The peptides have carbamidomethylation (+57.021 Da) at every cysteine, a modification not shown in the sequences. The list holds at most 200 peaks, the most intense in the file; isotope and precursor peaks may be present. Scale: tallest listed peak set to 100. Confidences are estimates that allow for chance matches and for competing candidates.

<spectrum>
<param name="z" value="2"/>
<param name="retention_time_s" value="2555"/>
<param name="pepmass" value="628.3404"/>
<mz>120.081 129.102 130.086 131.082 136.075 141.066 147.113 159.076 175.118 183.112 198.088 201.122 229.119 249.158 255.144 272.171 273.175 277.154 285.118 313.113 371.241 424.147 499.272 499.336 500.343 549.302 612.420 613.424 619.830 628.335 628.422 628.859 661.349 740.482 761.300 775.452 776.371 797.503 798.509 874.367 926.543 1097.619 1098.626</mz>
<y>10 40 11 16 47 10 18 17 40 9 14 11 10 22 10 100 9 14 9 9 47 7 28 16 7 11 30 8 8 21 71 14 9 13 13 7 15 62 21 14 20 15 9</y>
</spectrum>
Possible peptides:
  GTGNEGQLKVPR (prob. 0.99)
Molecular formula: C52H90N18O18 | Calculated monoisotopic mass: 1254.6680 Da | Mass error: -1.4 ppm | Intensity explained: 55% | Bonds covered: 9 of 11 | Source protein: Beta-glucuronidase (Gusb, P06760) | Location: 272-283 | Observed mass: 1254.666 Da
Ion assignments:
175.118: y1
272.171: y2
371.241: y3
499.336: y4
612.420: y5
740.482: y6
797.503: y7
926.543: y8
1097.619: y10
549.302: y10(2+)
159.076: b2
255.144: y2-NH3
141.066: b2-H2O
198.088: b3-H2O
313.113: b4-NH3
131.082: a2
619.830: p-NH3(2+)
273.175: y2 13C
500.343: y4 13C
613.424: y5 13C
798.509: y7 13C
1098.626: y10 13C

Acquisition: Sample organism: Rattus norvegicus. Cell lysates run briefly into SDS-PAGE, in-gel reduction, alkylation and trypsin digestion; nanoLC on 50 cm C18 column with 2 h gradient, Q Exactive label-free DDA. Cleaved with trypsin. What were the spectra measured on? Q Exactive.